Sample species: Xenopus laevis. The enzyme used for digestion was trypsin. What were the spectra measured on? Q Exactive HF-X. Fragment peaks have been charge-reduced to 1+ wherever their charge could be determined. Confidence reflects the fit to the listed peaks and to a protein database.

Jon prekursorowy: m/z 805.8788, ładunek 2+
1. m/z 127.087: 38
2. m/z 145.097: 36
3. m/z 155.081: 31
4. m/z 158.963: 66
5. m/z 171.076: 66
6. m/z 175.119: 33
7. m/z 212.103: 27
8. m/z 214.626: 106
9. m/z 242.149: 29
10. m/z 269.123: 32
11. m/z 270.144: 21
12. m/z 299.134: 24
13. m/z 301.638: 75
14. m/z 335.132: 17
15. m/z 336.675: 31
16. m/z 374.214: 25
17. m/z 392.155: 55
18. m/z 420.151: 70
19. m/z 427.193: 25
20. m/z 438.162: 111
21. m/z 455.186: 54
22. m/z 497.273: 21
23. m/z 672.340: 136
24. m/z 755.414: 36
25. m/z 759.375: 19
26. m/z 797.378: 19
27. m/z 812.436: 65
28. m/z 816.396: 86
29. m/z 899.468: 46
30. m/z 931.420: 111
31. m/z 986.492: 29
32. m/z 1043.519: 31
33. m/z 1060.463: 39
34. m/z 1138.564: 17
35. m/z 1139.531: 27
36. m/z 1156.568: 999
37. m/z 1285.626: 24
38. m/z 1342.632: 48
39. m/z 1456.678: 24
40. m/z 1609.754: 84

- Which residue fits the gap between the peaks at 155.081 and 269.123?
  The two peaks differ by 114.042; this matches asparagine (N), residue mass 114.043.

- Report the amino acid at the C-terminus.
  The residue is arginine (R).

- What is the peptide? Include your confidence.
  {"GPNGEP(ox)GSSGPAGNAGIR": "strong"}

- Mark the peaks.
  y13 (1156.568); b5-NH3 (438.162); internal P(ox)G (171.076); y9 (812.436); b5 (455.186); y15 (1342.632); y10 (899.468); a2 (127.087); y8 (755.414); y1 (175.119); b3 (269.123); b2 (155.081); y12 (1043.519); y11 (986.492); internal AGI (242.149); internal PN (212.103); a5 (427.193); y16 (1456.678); y13-H2O (1138.564)

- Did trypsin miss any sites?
  Zero.